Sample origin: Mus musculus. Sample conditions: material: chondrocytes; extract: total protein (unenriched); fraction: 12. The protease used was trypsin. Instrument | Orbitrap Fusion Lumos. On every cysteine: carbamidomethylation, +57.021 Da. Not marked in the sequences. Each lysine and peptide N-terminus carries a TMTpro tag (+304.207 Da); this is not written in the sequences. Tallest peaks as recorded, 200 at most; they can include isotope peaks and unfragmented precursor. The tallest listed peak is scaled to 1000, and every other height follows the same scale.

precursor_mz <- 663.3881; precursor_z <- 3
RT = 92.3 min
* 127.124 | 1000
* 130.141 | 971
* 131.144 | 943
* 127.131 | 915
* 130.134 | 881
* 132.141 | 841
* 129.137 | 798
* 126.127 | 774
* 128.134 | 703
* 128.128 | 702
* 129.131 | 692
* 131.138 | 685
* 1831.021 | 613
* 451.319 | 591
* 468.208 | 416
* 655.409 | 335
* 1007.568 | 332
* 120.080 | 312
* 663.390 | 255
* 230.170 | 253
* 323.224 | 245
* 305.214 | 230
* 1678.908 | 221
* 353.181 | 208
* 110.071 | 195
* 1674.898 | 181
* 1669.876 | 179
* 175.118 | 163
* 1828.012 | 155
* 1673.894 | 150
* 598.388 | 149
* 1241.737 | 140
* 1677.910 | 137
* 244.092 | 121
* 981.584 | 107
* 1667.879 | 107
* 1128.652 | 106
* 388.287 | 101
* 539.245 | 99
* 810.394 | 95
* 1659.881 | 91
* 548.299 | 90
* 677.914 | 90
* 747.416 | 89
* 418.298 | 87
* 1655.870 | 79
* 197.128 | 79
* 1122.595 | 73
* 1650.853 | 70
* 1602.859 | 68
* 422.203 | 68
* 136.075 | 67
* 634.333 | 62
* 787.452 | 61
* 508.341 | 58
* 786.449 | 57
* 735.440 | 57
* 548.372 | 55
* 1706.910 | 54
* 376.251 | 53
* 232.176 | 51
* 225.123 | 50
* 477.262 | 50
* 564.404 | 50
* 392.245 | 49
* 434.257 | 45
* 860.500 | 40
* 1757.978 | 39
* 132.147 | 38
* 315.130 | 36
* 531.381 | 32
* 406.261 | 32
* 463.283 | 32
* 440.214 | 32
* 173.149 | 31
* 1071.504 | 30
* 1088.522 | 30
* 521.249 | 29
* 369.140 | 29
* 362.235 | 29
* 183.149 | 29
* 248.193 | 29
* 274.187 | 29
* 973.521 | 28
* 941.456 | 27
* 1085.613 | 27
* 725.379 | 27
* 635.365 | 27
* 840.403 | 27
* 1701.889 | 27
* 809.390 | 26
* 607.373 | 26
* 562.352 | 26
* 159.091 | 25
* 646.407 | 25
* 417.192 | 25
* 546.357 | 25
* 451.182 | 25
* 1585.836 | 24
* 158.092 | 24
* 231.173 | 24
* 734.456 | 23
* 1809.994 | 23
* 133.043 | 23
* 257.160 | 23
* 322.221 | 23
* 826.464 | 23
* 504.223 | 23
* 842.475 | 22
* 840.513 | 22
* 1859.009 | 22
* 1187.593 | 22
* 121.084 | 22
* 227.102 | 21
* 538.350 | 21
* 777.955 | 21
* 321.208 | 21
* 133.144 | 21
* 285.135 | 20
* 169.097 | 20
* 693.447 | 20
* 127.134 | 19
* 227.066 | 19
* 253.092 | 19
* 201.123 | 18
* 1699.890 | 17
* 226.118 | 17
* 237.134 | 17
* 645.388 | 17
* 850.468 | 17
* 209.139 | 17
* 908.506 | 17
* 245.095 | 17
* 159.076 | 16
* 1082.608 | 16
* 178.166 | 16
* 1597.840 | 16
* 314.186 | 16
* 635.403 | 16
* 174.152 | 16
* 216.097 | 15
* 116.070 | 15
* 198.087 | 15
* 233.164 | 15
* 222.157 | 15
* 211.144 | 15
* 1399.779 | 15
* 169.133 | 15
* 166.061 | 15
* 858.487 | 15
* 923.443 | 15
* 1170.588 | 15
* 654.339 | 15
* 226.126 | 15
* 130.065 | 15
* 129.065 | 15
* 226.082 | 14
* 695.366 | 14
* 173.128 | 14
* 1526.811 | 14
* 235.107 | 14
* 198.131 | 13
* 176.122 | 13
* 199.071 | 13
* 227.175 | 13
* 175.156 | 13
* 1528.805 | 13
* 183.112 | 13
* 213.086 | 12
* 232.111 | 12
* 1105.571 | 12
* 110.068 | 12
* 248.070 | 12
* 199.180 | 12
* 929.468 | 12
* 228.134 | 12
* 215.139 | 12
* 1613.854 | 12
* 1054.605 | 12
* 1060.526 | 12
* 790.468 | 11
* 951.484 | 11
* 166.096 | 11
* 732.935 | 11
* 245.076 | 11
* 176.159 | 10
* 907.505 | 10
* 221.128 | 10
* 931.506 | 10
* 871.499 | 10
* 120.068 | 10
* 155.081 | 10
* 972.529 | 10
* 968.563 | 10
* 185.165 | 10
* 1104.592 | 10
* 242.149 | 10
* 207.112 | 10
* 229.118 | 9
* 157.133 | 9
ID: EKDFIILSCVR
Confidence in the match: high
Mods: only the fixed ones | Formula: C77[13C]14H152N18[15N]4O24S | Theoretical neutral mass: 1987.1422 Da | Precursor error: +0.2 ppm | Matched intensity: 61% | Source protein: Regulator of nonsense transcripts 1 (Upf1, Q9EPU0) | Taxon: Mus musculus | Precursor neutral mass: 1987.142 Da | Residues whose order the peaks leave open: S8-C9
Explained peaks:
* 120.08 = imm. F
* 121.08 = imm. F iso1
* 126.13 = reporter ion
* 127.12 = reporter ion
* 127.13 = reporter ion
* 127.13 = reporter ion
* 128.13 = reporter ion
* 128.13 = reporter ion
* 129.13 = reporter ion
* 129.14 = reporter ion
* 130.13 = reporter ion
* 130.14 = reporter ion
* 131.14 = reporter ion
* 131.14 = reporter ion
* 132.14 = reporter ion
* 132.15 = reporter ion
* 133.04 = imm. C(cam)
* 133.14 = reporter ion
* 158.09 = y1-NH3
* 175.12 = y1
* 176.12 = y1 iso1
* 257.16 = y2-NH3
* 274.19 = y2
* 305.21 = tag ion
* 406.26 = a1
* 417.19 = y3-NH3
* 434.26 = b1
* 504.22 = y4-NH3
* 521.25 = y4
* 634.33 = y5
* 663.39 = p+++
* 677.91 = b6++
* 734.46 = b7++
* 747.42 = y6
* 777.96 = y10++
* 860.50 = y7
* 981.58 = b3
* 1007.57 = y8
* 1104.59 = y9-H2O
* 1105.57 = y9-NH3
* 1122.60 = y9
* 1128.65 = b4
* 1241.74 = b5